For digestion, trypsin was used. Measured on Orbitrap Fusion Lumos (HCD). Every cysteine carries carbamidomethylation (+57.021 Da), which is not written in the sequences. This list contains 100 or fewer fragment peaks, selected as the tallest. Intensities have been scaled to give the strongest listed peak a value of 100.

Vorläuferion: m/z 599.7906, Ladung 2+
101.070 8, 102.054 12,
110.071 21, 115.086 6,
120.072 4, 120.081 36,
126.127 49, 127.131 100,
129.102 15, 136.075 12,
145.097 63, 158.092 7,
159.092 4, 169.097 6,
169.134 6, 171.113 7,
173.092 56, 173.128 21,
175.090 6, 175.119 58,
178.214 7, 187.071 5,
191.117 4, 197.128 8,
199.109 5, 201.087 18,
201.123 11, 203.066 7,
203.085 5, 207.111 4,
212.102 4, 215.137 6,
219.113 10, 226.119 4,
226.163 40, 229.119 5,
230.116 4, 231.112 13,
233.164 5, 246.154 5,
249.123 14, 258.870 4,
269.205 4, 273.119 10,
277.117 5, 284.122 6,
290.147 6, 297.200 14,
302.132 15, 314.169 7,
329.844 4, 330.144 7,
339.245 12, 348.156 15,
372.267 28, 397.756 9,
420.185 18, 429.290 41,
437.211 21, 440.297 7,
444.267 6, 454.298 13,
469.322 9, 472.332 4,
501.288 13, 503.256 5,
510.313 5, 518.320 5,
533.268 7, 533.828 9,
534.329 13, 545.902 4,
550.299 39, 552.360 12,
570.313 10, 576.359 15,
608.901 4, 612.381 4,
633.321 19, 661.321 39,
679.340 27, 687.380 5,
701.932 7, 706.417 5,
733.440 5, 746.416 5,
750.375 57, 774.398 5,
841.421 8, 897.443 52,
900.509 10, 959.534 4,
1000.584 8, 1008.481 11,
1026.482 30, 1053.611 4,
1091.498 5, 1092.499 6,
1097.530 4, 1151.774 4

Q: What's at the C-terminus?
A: Arginine, i.e. R.

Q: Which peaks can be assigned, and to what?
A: 175.12 [y1 +R], 290.15 [y2 +D], 437.21 [y3 +F], 550.30 [y4 +L], 679.34 [y5 +E], 750.38 [y6 +A], 897.44 [y7 +F], 1026.48 [y8 +E], 1097.53 [y9 +A], 173.09 [b2 +TA], 302.13 [b3 +E], 158.09 [y1-NH3], 273.12 [y2-NH3], 420.19 [y3-NH3], 533.27 [y4-NH3], 661.32 [y5-H2O], 1008.48 [y8-H2O], 284.12 [b3-H2O], 145.10 [a2], 191.12 [internal FA-CO], 201.09 [internal AE], 219.11 [internal FA], 249.12 [internal EF-CO], 277.12 [internal EF], 314.17 [internal AEL], 330.14 [internal AEF-H2O], 348.16 [internal AEF], 102.05 [imm E], 120.08 [imm F]

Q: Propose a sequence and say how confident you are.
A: TAEFAELFDR
ID confidence: almost certain, 99%

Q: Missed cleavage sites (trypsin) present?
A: None were missed.

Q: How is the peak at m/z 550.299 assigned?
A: The m/z 550.299 peak is y4, meaning the last 4 residues (LFDR), charge 1+.